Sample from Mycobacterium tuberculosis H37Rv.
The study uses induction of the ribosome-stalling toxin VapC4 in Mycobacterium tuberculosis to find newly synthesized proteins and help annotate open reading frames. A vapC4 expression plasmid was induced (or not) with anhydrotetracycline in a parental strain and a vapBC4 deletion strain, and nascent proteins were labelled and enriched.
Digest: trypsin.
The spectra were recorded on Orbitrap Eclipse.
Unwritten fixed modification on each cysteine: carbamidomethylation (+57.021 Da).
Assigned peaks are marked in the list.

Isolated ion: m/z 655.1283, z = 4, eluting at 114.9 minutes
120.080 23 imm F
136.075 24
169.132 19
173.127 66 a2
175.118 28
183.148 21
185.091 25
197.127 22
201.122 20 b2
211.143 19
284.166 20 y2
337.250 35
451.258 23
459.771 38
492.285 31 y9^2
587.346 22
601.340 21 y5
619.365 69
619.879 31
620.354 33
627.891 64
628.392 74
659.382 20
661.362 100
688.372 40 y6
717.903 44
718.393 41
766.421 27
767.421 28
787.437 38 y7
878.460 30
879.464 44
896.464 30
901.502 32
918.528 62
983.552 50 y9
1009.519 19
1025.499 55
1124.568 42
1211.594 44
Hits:
- SLPLVM(+15.99)LIGRPEAQIPVVSFAVHK | 60%
Precursor neutral mass: 2616.484 Da